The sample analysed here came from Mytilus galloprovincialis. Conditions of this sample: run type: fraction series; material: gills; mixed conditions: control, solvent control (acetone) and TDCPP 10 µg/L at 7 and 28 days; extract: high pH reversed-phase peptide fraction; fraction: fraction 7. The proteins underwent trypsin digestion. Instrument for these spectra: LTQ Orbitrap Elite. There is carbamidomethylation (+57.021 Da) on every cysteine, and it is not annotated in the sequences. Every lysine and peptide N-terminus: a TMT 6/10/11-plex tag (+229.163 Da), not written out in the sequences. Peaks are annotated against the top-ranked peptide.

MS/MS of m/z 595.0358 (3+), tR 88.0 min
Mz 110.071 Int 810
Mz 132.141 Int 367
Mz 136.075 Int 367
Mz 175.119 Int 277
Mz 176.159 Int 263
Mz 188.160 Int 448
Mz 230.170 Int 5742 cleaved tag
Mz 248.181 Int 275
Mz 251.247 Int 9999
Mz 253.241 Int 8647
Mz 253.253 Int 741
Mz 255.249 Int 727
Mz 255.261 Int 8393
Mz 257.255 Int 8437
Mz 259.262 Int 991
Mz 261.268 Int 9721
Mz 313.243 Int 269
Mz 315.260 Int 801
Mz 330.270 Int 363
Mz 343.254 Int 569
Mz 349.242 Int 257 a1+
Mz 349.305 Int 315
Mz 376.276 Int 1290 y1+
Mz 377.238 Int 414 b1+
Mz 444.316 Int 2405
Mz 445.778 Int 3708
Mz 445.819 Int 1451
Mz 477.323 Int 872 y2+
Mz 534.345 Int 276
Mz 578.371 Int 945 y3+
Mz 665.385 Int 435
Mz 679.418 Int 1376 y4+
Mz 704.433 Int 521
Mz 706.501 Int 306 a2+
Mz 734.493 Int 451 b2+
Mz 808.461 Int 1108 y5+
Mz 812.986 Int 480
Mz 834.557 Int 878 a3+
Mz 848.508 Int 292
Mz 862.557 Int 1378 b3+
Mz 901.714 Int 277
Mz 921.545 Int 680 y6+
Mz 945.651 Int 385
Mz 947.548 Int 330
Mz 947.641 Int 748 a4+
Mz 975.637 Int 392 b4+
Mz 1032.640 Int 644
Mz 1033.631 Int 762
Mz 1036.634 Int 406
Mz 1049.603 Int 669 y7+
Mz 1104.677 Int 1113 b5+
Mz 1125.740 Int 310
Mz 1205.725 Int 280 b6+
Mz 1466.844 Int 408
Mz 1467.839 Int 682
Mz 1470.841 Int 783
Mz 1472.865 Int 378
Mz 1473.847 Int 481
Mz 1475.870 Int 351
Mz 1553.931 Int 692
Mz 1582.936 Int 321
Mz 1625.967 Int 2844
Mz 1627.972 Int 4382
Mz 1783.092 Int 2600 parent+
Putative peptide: FKQIETTTK
Confidence in the match: 90%
Elemental formula: C73[13C]12H142N15[15N]3O22; Calculated mass: 1782.0860 Da; Precursor mass error: -0.2 ppm; Explained intensity: 22%; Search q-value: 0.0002; Protein's organism: Mytilus galloprovincialis; Order taken from the database: none